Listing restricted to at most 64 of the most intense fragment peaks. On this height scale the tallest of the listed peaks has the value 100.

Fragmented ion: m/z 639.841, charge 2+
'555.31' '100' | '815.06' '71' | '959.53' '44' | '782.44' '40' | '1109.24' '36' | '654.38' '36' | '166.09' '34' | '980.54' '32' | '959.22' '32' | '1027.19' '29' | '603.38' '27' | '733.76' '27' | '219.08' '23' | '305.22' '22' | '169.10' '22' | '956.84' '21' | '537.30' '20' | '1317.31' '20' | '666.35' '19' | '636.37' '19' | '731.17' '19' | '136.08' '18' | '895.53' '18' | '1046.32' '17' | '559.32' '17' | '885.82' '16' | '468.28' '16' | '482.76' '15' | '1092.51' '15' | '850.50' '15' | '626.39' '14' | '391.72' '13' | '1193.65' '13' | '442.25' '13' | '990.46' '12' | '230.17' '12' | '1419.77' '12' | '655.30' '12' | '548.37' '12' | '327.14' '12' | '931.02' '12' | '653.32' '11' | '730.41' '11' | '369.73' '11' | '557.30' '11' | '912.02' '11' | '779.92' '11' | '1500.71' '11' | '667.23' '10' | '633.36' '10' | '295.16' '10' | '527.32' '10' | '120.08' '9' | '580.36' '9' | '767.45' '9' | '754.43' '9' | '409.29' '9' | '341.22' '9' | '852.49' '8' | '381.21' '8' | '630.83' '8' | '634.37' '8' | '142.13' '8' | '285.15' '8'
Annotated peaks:
  166.09 y1
  468.28 b1
  555.31 b2
  654.38 b3
  782.44 b4
  537.30 b2-18
  636.37 b3-18
  754.43 a4
  630.83 precursor-18^2+
  120.08 immonium F
  136.08 immonium Y
  305.22 tag ion
Proposed peptides:
1. [TMTpro]-YSVQLMSF (confidence 0.99)
Calculated monoisotopic mass: 1277.6651 Da; Share of listed intensity explained: 28%; Bonds covered: 5 of 7; Source protein: Lysosome-associated membrane glycoprotein 1 (LAMP1, P11279); Position in protein: 111-118; Observed mass: 1277.667 Da; Termini: one end was not made by the enzyme; Order not shown by the fragments: L5-S7

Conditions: The sample derives from Homo sapiens. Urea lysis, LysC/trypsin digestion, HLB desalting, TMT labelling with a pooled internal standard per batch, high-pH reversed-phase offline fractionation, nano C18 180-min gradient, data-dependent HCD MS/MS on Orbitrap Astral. Sample details: run type: fraction series; material: spinal cord tissue; extract: high-pH reversed-phase peptide fraction; fraction: 06. Proteolysis was carried out with trypsin. Spectra were recorded on Orbitrap Astral using HCD fragmentation.